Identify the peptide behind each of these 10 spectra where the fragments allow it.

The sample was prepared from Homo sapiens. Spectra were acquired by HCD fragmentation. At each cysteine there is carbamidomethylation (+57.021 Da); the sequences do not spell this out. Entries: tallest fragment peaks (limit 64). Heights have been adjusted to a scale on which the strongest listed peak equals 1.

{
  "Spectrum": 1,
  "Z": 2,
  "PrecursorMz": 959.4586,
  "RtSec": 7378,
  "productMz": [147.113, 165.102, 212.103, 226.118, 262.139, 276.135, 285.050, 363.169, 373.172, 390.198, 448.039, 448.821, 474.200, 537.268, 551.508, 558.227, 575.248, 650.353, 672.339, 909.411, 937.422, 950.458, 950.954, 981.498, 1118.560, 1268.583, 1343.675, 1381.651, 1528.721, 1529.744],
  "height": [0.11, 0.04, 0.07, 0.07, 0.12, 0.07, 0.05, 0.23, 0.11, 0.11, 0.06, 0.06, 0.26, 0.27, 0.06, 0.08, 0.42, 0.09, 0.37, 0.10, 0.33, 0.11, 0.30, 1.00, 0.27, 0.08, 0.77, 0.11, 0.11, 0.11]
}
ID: (-17.03)-QSFQTPQHPSFLFQDK
Confidence: confident
Intensity explained: 91% | Cleavages seen: 9 of 15 | Source protein: Galectin-3-binding protein (LGALS3BP, Q08380)
Fragment assignments:
* 147.113 = y1
* 226.118 = int PQ
* 262.139 = y2
* 276.135 = int FQ
* 363.169 = int SFQ
* 373.172 = y3-NH3
* 390.198 = y3
* 474.200 = b4
* 537.268 = y4
* 558.227 = b5-NH3
* 575.248 = b5
* 650.353 = y5
* 672.339 = y11^2
* 937.422 = b8
* 950.458 = parent-H2O^2
* 950.954 = parent-NH3^2
* 981.498 = y8
* 1118.560 = y9
* 1268.583 = b11
* 1343.675 = y11
* 1381.651 = b12
* 1528.721 = b13

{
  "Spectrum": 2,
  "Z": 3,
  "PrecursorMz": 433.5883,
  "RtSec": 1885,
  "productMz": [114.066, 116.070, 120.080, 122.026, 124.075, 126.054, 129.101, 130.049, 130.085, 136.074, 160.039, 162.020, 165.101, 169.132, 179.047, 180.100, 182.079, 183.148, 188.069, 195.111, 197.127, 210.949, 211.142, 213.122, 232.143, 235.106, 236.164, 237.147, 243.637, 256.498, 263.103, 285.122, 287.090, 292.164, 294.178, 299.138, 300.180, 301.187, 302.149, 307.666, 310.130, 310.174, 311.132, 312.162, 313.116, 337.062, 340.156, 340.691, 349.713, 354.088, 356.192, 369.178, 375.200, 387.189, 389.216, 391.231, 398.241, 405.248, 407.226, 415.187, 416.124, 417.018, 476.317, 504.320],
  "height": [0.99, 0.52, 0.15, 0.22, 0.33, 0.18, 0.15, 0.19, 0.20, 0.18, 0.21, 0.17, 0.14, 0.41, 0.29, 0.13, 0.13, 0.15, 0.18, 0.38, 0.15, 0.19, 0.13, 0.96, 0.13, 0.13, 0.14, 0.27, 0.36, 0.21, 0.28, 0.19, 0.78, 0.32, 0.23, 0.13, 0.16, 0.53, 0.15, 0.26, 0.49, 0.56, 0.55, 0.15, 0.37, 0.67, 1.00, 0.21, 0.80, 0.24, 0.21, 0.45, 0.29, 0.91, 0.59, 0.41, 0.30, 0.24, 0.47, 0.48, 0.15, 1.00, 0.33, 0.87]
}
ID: PPVPIPPPPPPPP
Confidence: confident
Intensity explained: 25% | Cleavages seen: 8 of 12 | Source protein: YLP motif-containing protein 1 (YLPM1, P49750)
Fragment assignments:
* 116.070 = y1
* 195.111 = b2
* 213.122 = y2
* 292.164 = y3-H2O
* 294.178 = b3
* 310.174 = y3
* 389.216 = y4-H2O
* 391.231 = b4
* 407.226 = y4
* 476.317 = a5
* 504.320 = b5

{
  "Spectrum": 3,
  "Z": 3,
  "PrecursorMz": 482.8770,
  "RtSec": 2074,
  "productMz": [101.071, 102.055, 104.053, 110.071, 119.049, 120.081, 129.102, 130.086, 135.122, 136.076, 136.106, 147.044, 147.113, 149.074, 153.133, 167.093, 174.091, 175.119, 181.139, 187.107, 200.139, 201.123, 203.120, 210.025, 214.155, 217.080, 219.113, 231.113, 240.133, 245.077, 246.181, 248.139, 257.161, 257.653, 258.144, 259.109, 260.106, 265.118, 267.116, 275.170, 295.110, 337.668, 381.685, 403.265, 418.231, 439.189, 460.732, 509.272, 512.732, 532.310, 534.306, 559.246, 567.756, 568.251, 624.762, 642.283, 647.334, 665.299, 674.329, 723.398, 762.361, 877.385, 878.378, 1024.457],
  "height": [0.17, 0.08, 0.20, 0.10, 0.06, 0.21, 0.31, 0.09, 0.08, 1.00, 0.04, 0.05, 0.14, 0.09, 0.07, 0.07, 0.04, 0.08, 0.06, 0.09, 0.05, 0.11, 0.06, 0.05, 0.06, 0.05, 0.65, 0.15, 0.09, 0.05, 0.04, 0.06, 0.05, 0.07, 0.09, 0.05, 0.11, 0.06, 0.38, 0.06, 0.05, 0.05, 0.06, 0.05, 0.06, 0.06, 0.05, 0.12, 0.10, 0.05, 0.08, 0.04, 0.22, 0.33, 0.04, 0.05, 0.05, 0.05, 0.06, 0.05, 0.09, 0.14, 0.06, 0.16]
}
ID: YMQFDDDEKQK
Confidence: confident
Intensity explained: 60% | Cleavages seen: 10 of 10 | Source protein: AP-2 complex subunit sigma (AP2S1, P53680)
Fragment assignments:
* 101.071 = imm. Q
* 102.055 = imm. E
* 104.053 = imm. M
* 120.081 = imm. F
* 129.102 = y1-H2O
* 130.086 = y1-NH3
* 136.076 = imm. Y
* 147.113 = y1
* 217.080 = int DE-CO
* 245.077 = int DE
* 257.161 = y2-H2O
* 257.653 = y4-H2O^2
* 258.144 = y2-NH3
* 260.106 = int MQ
* 267.116 = a2
* 275.170 = y2
* 295.110 = b2
* 381.685 = y6^2
* 403.265 = y3
* 512.732 = y8^2
* 532.310 = y4
* 567.756 = y9-H2O^2
* 568.251 = y9-NH3^2
* 642.283 = y10^2
* 647.334 = y5
* 762.361 = y6
* 877.385 = y7
* 1024.457 = y8

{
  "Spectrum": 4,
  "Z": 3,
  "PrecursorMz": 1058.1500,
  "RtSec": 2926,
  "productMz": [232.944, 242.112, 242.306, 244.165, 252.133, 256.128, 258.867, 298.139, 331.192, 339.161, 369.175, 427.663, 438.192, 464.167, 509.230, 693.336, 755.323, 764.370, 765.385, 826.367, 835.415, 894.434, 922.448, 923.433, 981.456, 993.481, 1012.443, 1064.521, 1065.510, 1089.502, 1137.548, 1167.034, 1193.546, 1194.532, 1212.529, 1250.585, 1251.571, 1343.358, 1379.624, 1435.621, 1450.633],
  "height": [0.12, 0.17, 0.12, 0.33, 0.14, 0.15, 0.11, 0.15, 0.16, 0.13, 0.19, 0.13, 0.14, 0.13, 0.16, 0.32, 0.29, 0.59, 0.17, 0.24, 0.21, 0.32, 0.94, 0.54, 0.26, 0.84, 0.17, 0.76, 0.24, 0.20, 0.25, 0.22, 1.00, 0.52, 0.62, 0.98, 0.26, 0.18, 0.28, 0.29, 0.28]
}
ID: EKEAPAEGEAAEPGSPTAAEGEAASAASSTSSPK
Confidence: fairly confident
Intensity explained: 74% | Cleavages seen: 15 of 33 | Source protein: Myristoylated alanine-rich C-kinase substrate (MARCKS, P29966)
Fragment assignments:
* 242.112 = int PGS
* 244.165 = y2
* 298.139 = int EAP
* 331.192 = y3
* 369.175 = b3-H2O
* 693.336 = y7
* 764.370 = y8
* 826.367 = b17^2
* 835.415 = y9
* 922.448 = y10
* 923.433 = y21-H2O^2
* 981.456 = b21-H2O^2
* 993.481 = y11
* 1012.443 = b10
* 1064.521 = y12
* 1193.546 = y13
* 1194.532 = b12-H2O
* 1212.529 = b12
* 1250.585 = y14
* 1379.624 = y15
* 1435.621 = b15-H2O
* 1450.633 = y16

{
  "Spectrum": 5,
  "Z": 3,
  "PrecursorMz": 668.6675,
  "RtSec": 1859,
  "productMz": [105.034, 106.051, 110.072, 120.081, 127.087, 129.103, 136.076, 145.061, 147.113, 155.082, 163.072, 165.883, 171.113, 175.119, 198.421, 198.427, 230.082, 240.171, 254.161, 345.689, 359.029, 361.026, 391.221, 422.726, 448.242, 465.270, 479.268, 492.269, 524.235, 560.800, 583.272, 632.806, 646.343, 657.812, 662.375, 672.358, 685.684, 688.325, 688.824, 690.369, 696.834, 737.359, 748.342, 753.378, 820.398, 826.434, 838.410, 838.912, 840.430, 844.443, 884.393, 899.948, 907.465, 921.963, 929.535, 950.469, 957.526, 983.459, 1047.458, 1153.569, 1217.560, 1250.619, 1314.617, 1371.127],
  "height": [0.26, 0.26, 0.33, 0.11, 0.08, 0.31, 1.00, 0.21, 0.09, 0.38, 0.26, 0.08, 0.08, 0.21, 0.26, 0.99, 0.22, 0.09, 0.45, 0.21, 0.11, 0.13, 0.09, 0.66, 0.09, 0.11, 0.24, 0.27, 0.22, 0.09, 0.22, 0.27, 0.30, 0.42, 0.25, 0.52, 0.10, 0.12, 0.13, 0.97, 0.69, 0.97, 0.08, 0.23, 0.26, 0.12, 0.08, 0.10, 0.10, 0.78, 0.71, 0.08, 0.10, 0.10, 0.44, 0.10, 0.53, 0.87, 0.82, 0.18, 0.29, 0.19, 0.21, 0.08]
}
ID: RPHTPTPGIYM(+15.99)GRPTYGS
Confidence: confident
Intensity explained: 70% | Cleavages seen: 12 of 17 | Source protein: Transformer-2 protein homolog beta (TRA2B, P62995)
Fragment assignments:
* 106.051 = y1
* 110.072 = imm. H
* 127.087 = int PG-CO
* 136.076 = imm. Y
* 145.061 = y2-H2O
* 155.082 = int PG
* 163.072 = y2
* 171.113 = int GI
* 254.161 = b2
* 345.689 = b6^2
* 391.221 = b3
* 422.726 = b8^2
* 479.268 = b9^2
* 492.269 = b4
* 524.235 = y5
* 560.800 = b10^2
* 657.812 = y12^2
* 662.375 = a6
* 672.358 = b6-H2O
* 690.369 = b6
* 737.359 = y7
* 748.342 = y14-NH3^2
* 820.398 = y8-CH4SO
* 826.434 = b8-H2O
* 844.443 = b8
* 884.393 = y8
* 929.535 = a9
* 957.526 = b9
* 983.459 = y9-CH4SO
* 1047.458 = y9
* 1153.569 = y11-CH4SO
* 1217.560 = y11
* 1250.619 = y12-CH4SO
* 1314.617 = y12

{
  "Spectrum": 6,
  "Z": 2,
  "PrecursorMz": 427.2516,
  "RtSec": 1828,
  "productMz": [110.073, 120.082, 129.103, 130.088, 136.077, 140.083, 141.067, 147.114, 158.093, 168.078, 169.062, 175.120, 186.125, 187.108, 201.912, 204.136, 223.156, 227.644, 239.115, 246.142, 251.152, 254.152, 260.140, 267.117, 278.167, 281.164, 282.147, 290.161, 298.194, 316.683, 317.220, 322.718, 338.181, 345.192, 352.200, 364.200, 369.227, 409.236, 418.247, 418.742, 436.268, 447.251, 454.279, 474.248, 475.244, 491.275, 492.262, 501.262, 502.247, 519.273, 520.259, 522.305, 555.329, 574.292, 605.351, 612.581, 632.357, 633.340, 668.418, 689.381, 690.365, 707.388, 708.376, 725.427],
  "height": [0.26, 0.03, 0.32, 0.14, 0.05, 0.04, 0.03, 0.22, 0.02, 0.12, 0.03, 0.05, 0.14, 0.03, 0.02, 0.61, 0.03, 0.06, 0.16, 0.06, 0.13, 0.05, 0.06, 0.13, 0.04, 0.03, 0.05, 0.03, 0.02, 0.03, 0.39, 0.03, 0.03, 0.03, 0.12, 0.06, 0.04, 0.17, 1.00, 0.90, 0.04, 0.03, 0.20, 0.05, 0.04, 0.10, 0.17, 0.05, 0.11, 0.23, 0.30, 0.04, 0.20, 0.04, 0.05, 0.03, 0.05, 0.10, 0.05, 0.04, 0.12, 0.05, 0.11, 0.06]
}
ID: QGLTHLGK
Confidence: confident
Intensity explained: 80% | Cleavages seen: 7 of 7 | Source protein: 26S proteasome non-ATPase regulatory subunit 2 (PSMD2, Q13200)
Fragment assignments:
* 110.073 = imm. H
* 129.103 = y1-H2O
* 130.088 = y1-NH3
* 147.114 = y1
* 158.093 = a2
* 168.078 = b2-H2O
* 169.062 = b2-NH3
* 186.125 = y2-H2O
* 187.108 = y2-NH3
* 204.136 = y2
* 223.156 = int HL-CO
* 227.644 = y4^2
* 239.115 = int TH
* 251.152 = int HL
* 260.140 = b5-H2O^2
* 278.167 = y5^2
* 281.164 = b3-H2O
* 282.147 = b3-NH3
* 316.683 = b6-H2O^2
* 317.220 = y3
* 345.192 = b7-H2O^2
* 352.200 = int LTH
* 418.247 = parent-H2O^2
* 418.742 = parent-NH3^2
* 436.268 = y4-H2O
* 454.279 = y4
* 519.273 = b5-H2O
* 520.259 = b5-NH3
* 555.329 = y5
* 632.357 = b6-H2O
* 633.340 = b6-NH3
* 668.418 = y6
* 689.381 = b7-H2O
* 690.365 = b7-NH3
* 707.388 = b7
* 725.427 = y7

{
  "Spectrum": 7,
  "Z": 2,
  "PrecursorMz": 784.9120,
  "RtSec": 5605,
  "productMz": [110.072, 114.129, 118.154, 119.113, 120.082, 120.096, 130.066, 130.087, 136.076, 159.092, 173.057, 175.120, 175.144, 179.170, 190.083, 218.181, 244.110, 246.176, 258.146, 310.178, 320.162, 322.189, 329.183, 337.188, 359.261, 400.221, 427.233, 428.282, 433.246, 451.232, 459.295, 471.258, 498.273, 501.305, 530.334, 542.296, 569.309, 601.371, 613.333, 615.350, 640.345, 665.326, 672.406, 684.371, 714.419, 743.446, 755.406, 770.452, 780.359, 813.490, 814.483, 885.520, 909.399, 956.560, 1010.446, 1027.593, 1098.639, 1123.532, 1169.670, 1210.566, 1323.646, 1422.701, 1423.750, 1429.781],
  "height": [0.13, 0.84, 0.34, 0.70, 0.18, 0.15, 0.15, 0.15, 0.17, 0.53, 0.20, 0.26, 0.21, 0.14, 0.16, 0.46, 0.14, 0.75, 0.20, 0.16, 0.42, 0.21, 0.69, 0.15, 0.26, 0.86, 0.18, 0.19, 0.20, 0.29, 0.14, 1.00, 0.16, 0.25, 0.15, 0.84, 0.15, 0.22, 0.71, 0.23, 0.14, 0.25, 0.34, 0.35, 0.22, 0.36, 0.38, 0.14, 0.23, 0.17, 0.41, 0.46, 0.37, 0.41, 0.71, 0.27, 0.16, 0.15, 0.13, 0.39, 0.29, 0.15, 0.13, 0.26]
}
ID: CRPRRDGGAAAAGPR at M+1
Confidence: tentative
Fragment assignments:
* 175.120 = y1
* 471.258 = y5
* 542.296 = y6
* 613.333 = y7

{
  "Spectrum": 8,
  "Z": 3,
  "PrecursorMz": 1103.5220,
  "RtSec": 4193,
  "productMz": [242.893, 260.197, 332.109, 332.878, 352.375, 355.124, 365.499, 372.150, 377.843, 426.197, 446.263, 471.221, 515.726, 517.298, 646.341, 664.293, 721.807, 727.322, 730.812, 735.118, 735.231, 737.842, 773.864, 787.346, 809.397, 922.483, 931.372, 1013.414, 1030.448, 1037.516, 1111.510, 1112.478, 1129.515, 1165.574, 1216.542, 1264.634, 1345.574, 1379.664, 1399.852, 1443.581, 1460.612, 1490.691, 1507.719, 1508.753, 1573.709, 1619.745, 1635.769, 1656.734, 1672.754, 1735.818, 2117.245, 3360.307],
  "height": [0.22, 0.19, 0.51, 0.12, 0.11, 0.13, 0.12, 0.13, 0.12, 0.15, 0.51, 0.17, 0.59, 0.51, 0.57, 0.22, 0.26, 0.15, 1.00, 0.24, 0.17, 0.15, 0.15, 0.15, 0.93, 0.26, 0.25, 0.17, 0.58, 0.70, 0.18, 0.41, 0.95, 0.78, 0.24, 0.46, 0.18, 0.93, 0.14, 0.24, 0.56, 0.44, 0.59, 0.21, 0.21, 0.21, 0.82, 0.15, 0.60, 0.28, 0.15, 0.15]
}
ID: QGTREEDDVVSEDLVQQDVQDLYEAGELK at M+1
Confidence: fairly confident
Intensity explained: 83% | Cleavages seen: 19 of 28 | Source protein: Annexin A6 (ANXA6, P08133)
Fragment assignments:
* 260.197 = y2
* 332.109 = int SED
* 372.150 = int QQD
* 446.263 = y4
* 471.221 = int VQQD
* 515.726 = b9^2
* 517.298 = y5
* 646.341 = y6
* 664.293 = b12-H2O^2
* 721.807 = b13-H2O^2
* 730.812 = b13^2
* 787.346 = b14^2
* 809.397 = y7
* 922.483 = y8
* 931.372 = b8
* 1013.414 = b9-NH3
* 1030.448 = b9
* 1037.516 = y9
* 1111.510 = b10-H2O
* 1112.478 = b10-NH3
* 1129.515 = b10
* 1165.574 = y10
* 1216.542 = b11
* 1264.634 = y11
* 1345.574 = b12
* 1379.664 = y12
* 1443.581 = b13-NH3
* 1460.612 = b13
* 1490.691 = y13-NH3
* 1507.719 = y13
* 1573.709 = b14
* 1635.769 = y14
* 1672.754 = b15

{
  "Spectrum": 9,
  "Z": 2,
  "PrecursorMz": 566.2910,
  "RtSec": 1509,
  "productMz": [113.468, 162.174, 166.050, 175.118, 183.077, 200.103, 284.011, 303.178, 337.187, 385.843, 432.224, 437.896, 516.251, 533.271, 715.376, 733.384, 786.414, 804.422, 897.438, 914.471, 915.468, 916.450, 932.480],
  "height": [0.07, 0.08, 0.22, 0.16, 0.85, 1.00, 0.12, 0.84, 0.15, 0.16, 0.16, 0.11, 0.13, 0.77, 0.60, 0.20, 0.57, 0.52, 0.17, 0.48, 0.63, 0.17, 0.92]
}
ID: AQQASLTEQR
Confidence: confident
Intensity explained: 78% | Cleavages seen: 7 of 9 | Source protein: Rap1 GTPase-GDP dissociation stimulator 1 (RAP1GDS1, P52306)
Fragment assignments:
* 175.118 = y1
* 183.077 = b2-NH3
* 200.103 = b2
* 303.178 = y2
* 432.224 = y3
* 533.271 = y4
* 715.376 = y6-H2O
* 733.384 = y6
* 786.414 = y7-H2O
* 804.422 = y7
* 914.471 = y8-H2O
* 932.480 = y8

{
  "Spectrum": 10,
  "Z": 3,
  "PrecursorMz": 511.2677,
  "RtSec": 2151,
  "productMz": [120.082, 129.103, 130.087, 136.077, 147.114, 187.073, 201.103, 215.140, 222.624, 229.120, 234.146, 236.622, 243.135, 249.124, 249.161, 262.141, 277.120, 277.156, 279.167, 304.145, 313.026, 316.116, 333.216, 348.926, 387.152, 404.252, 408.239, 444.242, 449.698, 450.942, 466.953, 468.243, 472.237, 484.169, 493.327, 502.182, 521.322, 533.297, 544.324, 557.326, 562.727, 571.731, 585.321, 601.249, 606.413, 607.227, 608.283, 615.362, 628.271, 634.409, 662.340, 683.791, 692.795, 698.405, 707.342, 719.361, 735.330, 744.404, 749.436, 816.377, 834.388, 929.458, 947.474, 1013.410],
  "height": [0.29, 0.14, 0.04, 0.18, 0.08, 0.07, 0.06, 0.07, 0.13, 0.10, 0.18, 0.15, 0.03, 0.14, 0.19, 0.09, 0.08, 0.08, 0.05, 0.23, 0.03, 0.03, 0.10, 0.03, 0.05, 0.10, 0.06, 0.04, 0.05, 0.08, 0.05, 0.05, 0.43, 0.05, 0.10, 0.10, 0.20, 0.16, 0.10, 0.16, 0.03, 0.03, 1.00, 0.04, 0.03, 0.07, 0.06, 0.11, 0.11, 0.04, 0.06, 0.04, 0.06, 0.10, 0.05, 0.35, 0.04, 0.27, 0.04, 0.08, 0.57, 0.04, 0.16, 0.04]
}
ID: RM(+15.99)PAILDGEEAVSK
Confidence: confident
Intensity explained: 62% | Cleavages seen: 12 of 13 | Source protein: Abasic site processing protein HMCES (HMCES, Q96FZ2)
Fragment assignments:
* 129.103 = y1-H2O
* 130.087 = y1-NH3
* 147.114 = y1
* 187.073 = int GE
* 201.103 = b3^2
* 229.120 = int LD
* 234.146 = y2
* 236.622 = b4^2
* 304.145 = b2
* 316.116 = int GEE
* 333.216 = y3
* 387.152 = int GEEA
* 404.252 = y4
* 408.239 = b4-CH4SO
* 444.242 = a4
* 472.237 = b4
* 521.322 = b5-CH4SO
* 533.297 = y5
* 557.326 = a5
* 585.321 = b5
* 634.409 = b6-CH4SO
* 662.340 = y6
* 698.405 = b6
* 719.361 = y7
* 749.436 = b7-CH4SO
* 816.377 = y8-H2O
* 834.388 = y8
* 929.458 = y9-H2O
* 947.474 = y9